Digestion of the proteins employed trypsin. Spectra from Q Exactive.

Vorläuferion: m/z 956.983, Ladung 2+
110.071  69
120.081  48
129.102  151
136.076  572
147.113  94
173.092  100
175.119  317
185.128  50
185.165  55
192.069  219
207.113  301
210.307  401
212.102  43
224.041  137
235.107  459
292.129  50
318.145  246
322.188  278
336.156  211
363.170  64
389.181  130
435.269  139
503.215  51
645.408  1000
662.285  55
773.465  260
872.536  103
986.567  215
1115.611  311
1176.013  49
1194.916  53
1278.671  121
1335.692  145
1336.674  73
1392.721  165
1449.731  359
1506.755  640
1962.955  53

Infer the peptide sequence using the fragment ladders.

The precursor at m/z 956.983 with charge 2+ has a neutral mass of 1911.951 Da.

y-ion series, C-terminus onward, starting at 19.018 (water plus a proton):
y1 175.119: +156.101 = R
y2 322.188: +147.069 = F
y3 435.269: +113.081 = L/I
y5 645.408: +210.139 = maybe L/I + P; order not shown
y6 773.465: +128.057 = Q
y7 872.536: +99.071 = V
y8 986.567: +114.031 = N
y9 1115.611: +129.044 = E
y10 1278.671: +163.060 = Y
y11 1335.692: +57.021 = G
y12 1392.721: +57.029 = G
y13 1449.731: +57.010 = G
y14 1506.755: +57.024 = G
From the last y ion to the whole peptide (MH+): 406.20 = residues left unassigned

b series read N-terminus first; origin at a proton (1.007):
b2 235.107: +234.100 = maybe A + Y, or F + S, or H + P; order not shown
b3 336.156: +101.049 = T

Joining the ladders at b 336.156 and y 1506.755: 71.05 = A

Together the steps give [234.100 Da]TAGGGGYENVQ[210.139 Da]LFR, with each open stretch written as its mass. I and L are not distinguished.

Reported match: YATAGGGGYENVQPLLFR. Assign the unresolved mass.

Gap 234.100 -> YA (234.100)
Gap 210.139 -> PL (210.137)
Calculated mass 1911.948 Da; observed 1911.951 Da.

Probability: 0.99
Ion assignments:
ion	m/z
Imm-F	120.081
Imm-Y	136.076
int AT	173.092
y1	175.119
a2	207.113
b2	235.107
b3-H2O	318.145
y2	322.188
b3	336.156
b4-H2O	389.181
y3	435.269
y5	645.408
y6	773.465
y7	872.536
y8	986.567
y9	1115.611
y10	1278.671
y11	1335.692
y12	1392.721
y13	1449.731
y14	1506.755